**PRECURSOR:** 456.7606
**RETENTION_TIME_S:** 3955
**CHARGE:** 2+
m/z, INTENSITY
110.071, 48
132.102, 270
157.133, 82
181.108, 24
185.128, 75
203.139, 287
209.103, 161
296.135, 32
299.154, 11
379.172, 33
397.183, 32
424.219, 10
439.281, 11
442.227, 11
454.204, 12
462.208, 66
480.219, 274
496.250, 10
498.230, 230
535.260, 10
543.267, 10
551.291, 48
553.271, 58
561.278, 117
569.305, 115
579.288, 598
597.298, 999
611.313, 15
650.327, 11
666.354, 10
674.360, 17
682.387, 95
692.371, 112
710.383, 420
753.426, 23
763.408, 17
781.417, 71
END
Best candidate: HASTTVLAL
ID confidence: firm, 99%
Lower-ranked matches: none close
Mods: none
Chemical formula: C40H69N11O13
Explained intensity: 89%
Bonds covered: 7 of 8
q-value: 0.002
Species: Homo sapiens
Order not shown by the fragments: H1-A2
Assignments: 597.30 -> b6; 579.29 -> b6-H2O; 710.38 -> b7; 203.14 -> y2; 480.22 -> b5-H2O; 132.10 -> y1; 498.23 -> b5; 209.10 -> b2; 569.31 -> a6; 692.37 -> b7-H2O; 682.39 -> a7; 185.13 -> y2-H2O; 781.42 -> b8; 110.07 -> immonium H; 379.17 -> b4-H2O; 397.18 -> b4; 296.14 -> b3; 181.11 -> a2; 753.43 -> a8; 763.41 -> b8-H2O; 299.15 -> b6(2+)

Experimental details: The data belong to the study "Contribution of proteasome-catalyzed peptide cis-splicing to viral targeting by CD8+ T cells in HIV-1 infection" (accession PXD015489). The sample originates from Homo sapiens. The sample: strain: CD4.221 HLA-C*03:03 transfectant; material: B cell line cells; treatment: HIV-1 NL4-3 infection; extract: HLA class I-bound peptides (W6/32 immunoprecipitation). The peptides went into the measurement without being digested by a protease. The instrument in this experiment was Orbitrap Fusion Lumos.